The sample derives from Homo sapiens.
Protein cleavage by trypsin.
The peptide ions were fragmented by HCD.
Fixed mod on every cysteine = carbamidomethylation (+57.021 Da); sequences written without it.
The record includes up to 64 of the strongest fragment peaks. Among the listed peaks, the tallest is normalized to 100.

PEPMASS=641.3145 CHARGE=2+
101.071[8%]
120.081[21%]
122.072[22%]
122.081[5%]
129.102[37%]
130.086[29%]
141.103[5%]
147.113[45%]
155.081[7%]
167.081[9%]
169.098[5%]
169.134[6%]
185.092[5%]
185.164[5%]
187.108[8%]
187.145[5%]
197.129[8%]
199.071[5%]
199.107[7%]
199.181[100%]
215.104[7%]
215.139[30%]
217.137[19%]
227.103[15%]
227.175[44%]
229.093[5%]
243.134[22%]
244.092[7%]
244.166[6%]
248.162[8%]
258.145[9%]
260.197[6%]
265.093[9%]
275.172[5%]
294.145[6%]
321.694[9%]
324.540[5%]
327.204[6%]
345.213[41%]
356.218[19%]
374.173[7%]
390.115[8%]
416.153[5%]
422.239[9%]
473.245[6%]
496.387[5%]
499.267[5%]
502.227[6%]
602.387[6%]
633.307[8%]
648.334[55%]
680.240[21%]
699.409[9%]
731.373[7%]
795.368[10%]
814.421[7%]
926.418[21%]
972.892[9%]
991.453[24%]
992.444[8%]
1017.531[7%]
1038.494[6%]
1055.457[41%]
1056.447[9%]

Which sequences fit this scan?
IIEMM[+15.9949]PEFQK
Posterior probability: 95%
Also possible: none close

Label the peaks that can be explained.
* 147.11 = y1+
* 275.17 = y2+
* 422.24 = y3+
* 648.33 = y5+
* 795.37 = y6+
* 926.42 = y7+
* 1055.46 = y8+
* 227.18 = b2+
* 356.22 = b3+
* 129.10 = y1-H2O+
* 130.09 = y1-NH3+
* 258.15 = y2-NH3+
* 731.37 = y6-CH4SO+
* 991.45 = y8-CH4SO+
* 199.18 = a2+
* 199.11 = PE-CO internal
* 215.14 = IE-CO internal
* 227.10 = PE internal
* 243.13 = IE internal
* 374.17 = IEM internal
* 502.23 = PEFQ internal
* 101.07 = imm Q
* 120.08 = imm F

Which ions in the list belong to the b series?
b2 and b3.

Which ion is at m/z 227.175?
Peak m/z 227.175 -> b2+: the first 2 residues (II), charge 1+.

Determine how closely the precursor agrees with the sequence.
theoretical_mz=641.3145; error=0.0 ppm.

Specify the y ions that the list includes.
y1, y2, y3, y5, y6, y7 and y8.